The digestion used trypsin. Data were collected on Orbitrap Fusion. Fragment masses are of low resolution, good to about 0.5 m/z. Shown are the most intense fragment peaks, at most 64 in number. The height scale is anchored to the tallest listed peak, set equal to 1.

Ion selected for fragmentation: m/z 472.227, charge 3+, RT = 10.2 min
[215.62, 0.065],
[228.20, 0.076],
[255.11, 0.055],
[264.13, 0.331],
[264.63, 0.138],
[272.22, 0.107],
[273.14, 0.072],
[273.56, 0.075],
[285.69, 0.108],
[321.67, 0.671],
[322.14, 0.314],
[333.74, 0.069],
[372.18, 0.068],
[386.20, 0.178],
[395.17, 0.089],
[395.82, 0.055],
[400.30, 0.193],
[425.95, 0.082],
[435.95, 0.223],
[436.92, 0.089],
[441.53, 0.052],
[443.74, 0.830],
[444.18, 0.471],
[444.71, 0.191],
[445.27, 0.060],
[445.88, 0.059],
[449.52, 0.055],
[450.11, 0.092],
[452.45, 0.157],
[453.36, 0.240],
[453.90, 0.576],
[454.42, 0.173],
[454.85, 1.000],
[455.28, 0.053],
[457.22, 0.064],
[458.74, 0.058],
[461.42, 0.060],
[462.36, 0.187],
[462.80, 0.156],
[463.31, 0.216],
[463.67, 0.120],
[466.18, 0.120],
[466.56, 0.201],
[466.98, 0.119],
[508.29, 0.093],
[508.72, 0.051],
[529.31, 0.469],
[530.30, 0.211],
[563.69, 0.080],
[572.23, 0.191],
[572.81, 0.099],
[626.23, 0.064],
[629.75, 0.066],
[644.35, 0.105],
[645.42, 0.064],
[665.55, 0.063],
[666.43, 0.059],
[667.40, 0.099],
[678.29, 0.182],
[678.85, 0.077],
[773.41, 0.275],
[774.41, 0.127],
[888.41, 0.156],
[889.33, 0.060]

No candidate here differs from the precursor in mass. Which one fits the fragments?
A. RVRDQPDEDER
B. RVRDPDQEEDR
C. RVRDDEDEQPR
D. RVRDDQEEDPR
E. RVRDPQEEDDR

Answer: C

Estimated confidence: firm, 99%
Peak assignments: b7++ at 443.74; b5++ at 321.67; y4 at 529.31; b4++ at 264.13; y6 at 773.41; y4 isotope at 530.30; precursor-H2O+++ at 466.56; y3 at 400.30; b9++ at 572.23; b6++ at 386.20; y7 at 888.41; y6 isotope at 774.41; y2 at 272.22; y5 at 644.35; b8++ at 508.29; a2 at 228.20; y10++ at 629.75; y7 isotope at 889.33